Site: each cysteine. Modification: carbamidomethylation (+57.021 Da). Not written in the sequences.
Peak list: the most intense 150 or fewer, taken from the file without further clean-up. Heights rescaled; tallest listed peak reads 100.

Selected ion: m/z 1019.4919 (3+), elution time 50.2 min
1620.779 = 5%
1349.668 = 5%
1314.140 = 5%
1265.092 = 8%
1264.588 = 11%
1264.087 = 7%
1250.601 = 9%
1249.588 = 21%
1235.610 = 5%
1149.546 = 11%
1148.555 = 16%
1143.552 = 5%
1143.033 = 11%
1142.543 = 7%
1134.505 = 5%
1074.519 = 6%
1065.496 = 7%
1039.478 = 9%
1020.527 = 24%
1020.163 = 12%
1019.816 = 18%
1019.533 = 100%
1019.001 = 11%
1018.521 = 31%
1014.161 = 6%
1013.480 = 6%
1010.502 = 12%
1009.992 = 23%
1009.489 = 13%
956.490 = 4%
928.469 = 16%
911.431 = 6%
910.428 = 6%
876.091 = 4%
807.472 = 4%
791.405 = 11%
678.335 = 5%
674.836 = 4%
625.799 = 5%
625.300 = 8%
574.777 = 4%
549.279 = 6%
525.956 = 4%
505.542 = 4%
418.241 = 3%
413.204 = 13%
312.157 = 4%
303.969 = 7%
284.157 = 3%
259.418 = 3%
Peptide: ESITVGWHEPVSNGGSAVTGYHLEMKDR, secure
PTMs: none
Molecular formula: C132H202N38O44S
Theoretical neutral mass: 3055.4458 Da
Explained intensity: 48%
Bonds covered: 13 of 27
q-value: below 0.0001
From protein: Titin (Ttn, A2ASS6)
Location: 28473-28500
Observed mass: 3055.454 Da
Order not fixed by the main ion series: E1-V5, G6-W7, P10-V11, S12-N13, G14-A17, G20-Y21, L23-E24, K26-R28
Peak annotations:
284.157  internal PVS
312.157  b(3)-H2O
413.204  b(4)-H2O
418.241  y(3)
549.279  y(4)
574.777  y(9)++
625.300  y(10)++
625.799  y(10)++ isotope
674.836  y(11)++
791.405  y(6)
910.428  b(8)
911.431  b(8) isotope
928.469  y(7)
1009.489  y(19)++
1009.992  y(19)++ isotope
1010.502  y(19)++ 2nd isotope
1013.480  parent-H2O+++
1039.478  b(9)
1065.496  y(20)-NH3++
1074.519  y(8)-NH3
1142.543  y(21)++
1148.555  y(9)
1235.610  b(11)
1249.588  y(10)
1250.601  y(10) isotope
1264.087  y(23)++
1264.588  y(23)++ isotope
1265.092  y(23)++ 2nd isotope
1620.779  y(15)

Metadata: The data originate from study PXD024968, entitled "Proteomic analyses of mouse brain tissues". The sample under study is from Mus musculus. Enzymatic digestion was performed using trypsin. Fragmentation was carried out by HCD, with Q Exactive HF as the instrument.